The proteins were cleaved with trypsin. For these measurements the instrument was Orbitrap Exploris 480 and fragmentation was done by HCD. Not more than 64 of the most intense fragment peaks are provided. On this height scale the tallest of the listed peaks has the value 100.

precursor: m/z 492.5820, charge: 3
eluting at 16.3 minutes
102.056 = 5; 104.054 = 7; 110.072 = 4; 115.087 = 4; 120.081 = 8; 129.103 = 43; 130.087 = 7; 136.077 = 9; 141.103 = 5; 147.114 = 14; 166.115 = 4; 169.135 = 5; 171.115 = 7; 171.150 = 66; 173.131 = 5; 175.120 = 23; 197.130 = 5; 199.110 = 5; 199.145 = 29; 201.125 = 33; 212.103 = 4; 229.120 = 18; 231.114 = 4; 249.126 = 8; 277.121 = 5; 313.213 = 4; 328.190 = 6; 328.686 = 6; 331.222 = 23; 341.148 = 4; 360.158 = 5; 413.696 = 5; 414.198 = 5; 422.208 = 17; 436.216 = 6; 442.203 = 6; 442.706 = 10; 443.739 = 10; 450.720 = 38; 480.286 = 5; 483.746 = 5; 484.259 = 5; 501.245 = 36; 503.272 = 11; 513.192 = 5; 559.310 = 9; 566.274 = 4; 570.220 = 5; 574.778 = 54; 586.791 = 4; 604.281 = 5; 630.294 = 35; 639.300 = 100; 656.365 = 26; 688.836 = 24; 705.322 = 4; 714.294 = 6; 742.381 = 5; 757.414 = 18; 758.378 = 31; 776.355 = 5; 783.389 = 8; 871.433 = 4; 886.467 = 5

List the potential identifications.
  VVEFTGPGADGDRR (0.99)

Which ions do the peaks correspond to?
102.056 [imm. E]; 120.081 [imm. F]; 166.115 [y2^2]; 171.150 [a2]; 175.120 [y1]; 199.145 [b2]; 201.125 [internal-VE-CO]; 212.103 [internal-GPG]; 229.120 [internal-VE]; 231.114 [internal-FT-H2O]; 249.126 [internal-FT]; 277.121 [internal-EF]; 313.213 [y2-H2O]; 328.190 [b3]; 331.222 [y2]; 341.148 [internal-PGAD]; 413.696 [y8-NH3^2]; 414.198 [y8-NH3^2 13C]; 422.208 [y8^2]; 442.203 [y9-NH3^2]; 450.720 [y9^2]; 501.245 [y10^2]; 503.272 [y4]; 574.778 [y11^2]; 630.294 [y12-H2O^2]; 639.300 [y12^2]; 688.836 [y13^2]

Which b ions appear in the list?
b2 and b3.

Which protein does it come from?
Translation initiation factor IF-2 (infB, A0A4P6HNW6, Solidesulfovibrio carbinolicus), residues 323 to 336.

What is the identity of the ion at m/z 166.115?
Identity of m/z 166.115: y2^2 - the last 2 residues (RR), charge 2+.